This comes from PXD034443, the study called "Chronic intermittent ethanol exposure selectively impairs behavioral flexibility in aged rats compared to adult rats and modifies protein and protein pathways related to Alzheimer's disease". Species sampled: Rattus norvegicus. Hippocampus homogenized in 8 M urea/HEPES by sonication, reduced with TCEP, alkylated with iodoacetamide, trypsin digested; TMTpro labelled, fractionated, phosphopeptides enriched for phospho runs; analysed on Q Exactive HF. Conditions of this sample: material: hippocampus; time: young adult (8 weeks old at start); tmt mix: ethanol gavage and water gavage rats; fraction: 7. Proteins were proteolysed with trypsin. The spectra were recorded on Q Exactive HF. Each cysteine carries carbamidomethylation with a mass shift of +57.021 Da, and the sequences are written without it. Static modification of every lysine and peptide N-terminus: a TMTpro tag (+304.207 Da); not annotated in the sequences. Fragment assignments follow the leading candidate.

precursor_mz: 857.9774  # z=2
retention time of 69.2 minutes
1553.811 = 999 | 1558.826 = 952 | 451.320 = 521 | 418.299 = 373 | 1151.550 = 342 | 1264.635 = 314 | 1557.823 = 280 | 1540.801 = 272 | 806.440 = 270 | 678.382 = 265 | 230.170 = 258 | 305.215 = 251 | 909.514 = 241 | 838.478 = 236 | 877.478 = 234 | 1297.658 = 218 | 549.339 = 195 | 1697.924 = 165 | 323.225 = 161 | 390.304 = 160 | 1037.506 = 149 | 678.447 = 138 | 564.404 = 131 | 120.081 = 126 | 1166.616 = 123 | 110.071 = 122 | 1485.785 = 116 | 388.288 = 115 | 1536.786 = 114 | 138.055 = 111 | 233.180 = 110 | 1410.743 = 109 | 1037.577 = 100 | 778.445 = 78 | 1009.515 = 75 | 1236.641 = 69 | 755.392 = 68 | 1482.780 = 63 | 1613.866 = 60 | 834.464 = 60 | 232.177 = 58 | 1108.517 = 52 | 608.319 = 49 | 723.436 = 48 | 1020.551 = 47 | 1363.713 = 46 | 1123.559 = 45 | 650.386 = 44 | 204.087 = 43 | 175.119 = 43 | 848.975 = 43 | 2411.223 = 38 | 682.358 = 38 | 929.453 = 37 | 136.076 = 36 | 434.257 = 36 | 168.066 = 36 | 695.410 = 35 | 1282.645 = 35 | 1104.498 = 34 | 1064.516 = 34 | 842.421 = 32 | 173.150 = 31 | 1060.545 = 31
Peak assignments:
451.32 y1 +K
564.40 y2 +I
678.45 y3 +N
838.48 y4 +C
909.51 y5 +A
1037.58 y6 +Q
1166.62 y7 +E
1297.66 y8 +M
418.30 b1 +L
549.34 b2 +M
678.38 b3 +E
806.44 b4 +Q
877.48 b5 +A
1037.51 b6 +C
1151.55 b7 +N
1264.64 b8 +I
1020.55 y6-NH3
390.30 a1
650.39 a3
778.45 a4
1009.52 a6
1123.56 a7
1236.64 a8
848.98 parent-H2O^2+
305.22 whole tag
Assignment: LMEQACNIK
How sure: 99%
Molecular formula: C61[13C]14H129N15[15N]4O21S2 | Calculated mass: 1713.9403 Da | Measured neutral mass: 1713.940 Da